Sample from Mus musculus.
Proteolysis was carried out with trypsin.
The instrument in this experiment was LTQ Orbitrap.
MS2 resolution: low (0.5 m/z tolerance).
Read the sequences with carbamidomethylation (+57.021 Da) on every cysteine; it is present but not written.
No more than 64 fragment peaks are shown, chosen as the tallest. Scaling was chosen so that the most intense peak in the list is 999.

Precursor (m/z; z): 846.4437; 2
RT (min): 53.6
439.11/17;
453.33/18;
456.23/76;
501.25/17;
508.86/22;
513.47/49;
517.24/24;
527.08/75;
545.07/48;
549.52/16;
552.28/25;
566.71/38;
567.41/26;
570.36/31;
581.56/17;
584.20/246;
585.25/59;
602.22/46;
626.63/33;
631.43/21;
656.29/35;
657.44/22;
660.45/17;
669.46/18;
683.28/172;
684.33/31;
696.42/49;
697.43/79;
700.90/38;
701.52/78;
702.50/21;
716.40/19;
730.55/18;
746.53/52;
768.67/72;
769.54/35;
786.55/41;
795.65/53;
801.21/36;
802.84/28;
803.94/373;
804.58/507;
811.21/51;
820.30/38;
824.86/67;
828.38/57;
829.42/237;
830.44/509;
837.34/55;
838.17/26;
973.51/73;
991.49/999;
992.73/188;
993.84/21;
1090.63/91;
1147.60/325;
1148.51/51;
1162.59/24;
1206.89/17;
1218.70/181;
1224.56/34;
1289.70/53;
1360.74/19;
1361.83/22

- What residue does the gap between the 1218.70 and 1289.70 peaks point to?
  The separation is 71.00, consistent with alanine (A) at residue mass 71.04.

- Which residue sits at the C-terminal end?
  K, that is, lysine.

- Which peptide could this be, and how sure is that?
  - SIMAAAGVPVVEGYHGK(+6) (99%)

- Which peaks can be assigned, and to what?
  567.41 y5
696.42 y6
991.49 y9
1090.63 y10
1147.60 y11
1218.70 y12
1289.70 y13
746.53 y15++
602.22 b7
701.52 b8
973.51 y9-H2O
456.23 b5-H2O
584.20 b7-H2O
683.28 b8-H2O
517.24 a6
585.25 b7-H2O 13C
684.33 b8-H2O 13C
702.50 b8 13C
1148.51 y11 13C

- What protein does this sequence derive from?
  Methylcrotonoyl-CoA carboxylase subunit alpha, mitochondrial (Mccc1, Q99MR8), residues 164 to 180.

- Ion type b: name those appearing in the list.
  b7 and b8.

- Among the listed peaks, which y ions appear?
  y5, y6, y9, y10, y11, y12, y13 and y15.

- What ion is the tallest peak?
  At m/z 991.49: y9, corresponding to the last 9 residues (PVVEGYHGK), charge 1+.